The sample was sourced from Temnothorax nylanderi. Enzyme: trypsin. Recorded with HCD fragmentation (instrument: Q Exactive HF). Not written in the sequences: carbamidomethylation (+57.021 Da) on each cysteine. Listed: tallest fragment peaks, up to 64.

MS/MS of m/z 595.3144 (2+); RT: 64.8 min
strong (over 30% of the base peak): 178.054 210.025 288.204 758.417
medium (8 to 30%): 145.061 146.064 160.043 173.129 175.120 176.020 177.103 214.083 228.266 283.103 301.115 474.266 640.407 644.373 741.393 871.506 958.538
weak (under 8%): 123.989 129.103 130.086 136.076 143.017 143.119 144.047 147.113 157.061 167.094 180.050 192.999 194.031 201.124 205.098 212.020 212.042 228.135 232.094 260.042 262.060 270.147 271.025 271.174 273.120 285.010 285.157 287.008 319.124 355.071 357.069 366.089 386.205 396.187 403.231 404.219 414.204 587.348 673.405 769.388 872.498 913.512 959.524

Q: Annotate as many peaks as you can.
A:
ion	m/z
y1	175.120
y2	288.204
y3	403.231
y4	474.266
y5	587.348
y6	644.373
y7	758.417
y8	871.506
y9	958.538
b2	145.061
b3	232.094
b4	319.124
y2-NH3	271.174
y3-NH3	386.205
y7-NH3	741.393
b3-H2O	214.083
b4-H2O	301.115
b5-H2O	414.204
b9-H2O	769.388
internal SI-CO	173.129
internal SI	201.124
internal IN	228.135
internal ING	285.157

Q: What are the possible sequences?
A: {"SGSSINGLADLR": 0.99}